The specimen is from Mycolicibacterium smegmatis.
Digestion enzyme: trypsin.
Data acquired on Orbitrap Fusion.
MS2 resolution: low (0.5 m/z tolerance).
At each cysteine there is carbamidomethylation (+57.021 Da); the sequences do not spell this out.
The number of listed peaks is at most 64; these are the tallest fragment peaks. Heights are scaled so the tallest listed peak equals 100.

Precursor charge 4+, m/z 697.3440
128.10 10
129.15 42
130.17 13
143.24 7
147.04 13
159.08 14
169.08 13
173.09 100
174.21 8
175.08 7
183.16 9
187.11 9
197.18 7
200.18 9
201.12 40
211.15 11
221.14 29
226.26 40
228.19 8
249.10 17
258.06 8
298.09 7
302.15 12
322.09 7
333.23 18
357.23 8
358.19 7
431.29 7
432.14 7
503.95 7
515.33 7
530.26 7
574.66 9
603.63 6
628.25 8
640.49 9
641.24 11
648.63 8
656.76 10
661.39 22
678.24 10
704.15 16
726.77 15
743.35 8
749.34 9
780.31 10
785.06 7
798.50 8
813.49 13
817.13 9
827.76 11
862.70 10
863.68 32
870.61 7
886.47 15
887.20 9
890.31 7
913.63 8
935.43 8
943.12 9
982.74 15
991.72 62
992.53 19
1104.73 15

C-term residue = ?
K = lysine.

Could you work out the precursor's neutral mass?
Taking the proton mass 1.00728 off the m/z and then multiplying by 4 gives 2785.347 Da.

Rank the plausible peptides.
TVTFMPKPLFGDNGSGMHAHQSLWK - 0.99

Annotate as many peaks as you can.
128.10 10 unassigned
129.15 42 y(1)-H2O
130.17 13 unassigned
143.24 7 unassigned
147.04 13 y(1)
159.08 14 imm(W)
169.08 13 unassigned
173.09 100 a(2)
174.21 8 unassigned
175.08 7 unassigned
183.16 9 b(2)-H2O
187.11 9 unassigned
197.18 7 unassigned
200.18 9 unassigned
201.12 40 b(2)
211.15 11 unassigned
221.14 29 unassigned
226.26 40 unassigned
228.19 8 unassigned
249.10 17 unassigned
258.06 8 unassigned
298.09 7 unassigned
302.15 12 b(3)
322.09 7 unassigned
333.23 18 y(2)
357.23 8 unassigned
358.19 7 unassigned
431.29 7 b(4)-H2O
432.14 7 unassigned
503.95 7 y(8)++
515.33 7 y(4)-H2O
530.26 7 unassigned
574.66 9 unassigned
603.63 6 unassigned
628.25 8 unassigned
640.49 9 unassigned
641.24 11 unassigned
648.63 8 unassigned
656.76 10 unassigned
661.39 22 y(5)
678.24 10 unassigned
704.15 16 unassigned
726.77 15 y(13)++
743.35 8 unassigned
749.34 9 unassigned
780.31 10 unassigned
785.06 7 unassigned
798.50 8 y(6)
813.49 13 unassigned
817.13 9 unassigned
827.76 11 unassigned
862.70 10 unassigned
863.68 32 unassigned
870.61 7 unassigned
886.47 15 y(16)++
887.20 9 unassigned
890.31 7 unassigned
913.63 8 unassigned
935.43 8 unassigned
943.12 9 y(17)++
982.74 15 unassigned
991.72 62 y(18)++
992.53 19 unassigned
1104.73 15 unassigned